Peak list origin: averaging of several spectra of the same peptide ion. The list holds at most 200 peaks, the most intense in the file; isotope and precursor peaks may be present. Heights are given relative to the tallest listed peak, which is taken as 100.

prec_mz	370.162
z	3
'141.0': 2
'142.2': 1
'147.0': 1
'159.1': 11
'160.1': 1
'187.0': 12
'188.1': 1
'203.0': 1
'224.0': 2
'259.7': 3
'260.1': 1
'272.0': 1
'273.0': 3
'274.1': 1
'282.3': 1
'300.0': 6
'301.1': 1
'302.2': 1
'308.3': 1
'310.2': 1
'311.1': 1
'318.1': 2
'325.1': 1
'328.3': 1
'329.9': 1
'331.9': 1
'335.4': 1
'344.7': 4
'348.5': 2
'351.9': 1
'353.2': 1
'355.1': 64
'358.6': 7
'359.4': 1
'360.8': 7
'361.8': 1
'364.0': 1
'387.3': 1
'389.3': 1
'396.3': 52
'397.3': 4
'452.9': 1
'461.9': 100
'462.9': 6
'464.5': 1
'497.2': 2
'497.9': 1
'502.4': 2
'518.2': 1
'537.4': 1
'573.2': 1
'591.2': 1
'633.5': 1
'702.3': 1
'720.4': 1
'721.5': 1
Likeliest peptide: DAMASDYAHK - confident, 99%
Modifications: none
Protein match: Apolipoprotein B (APOB, P11682)
Position in protein: 132-141
Species: Gallus gallus
Order taken from the database: D1-A2, S5-D6, A8-K10
Interpreted peaks:
ion	m/z
a(2)+	159.1
b(2)+	187.0
y(4)++	259.7
b(3)-H2O+	300.0
y(3)+	355.1
y(6)++	360.8
y(7)++	396.3
y(8)++	461.9

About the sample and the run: This one is from Gallus gallus. Tandem mass spectra were obtained by CID. Expect fragment mass errors of up to 0.5 m/z.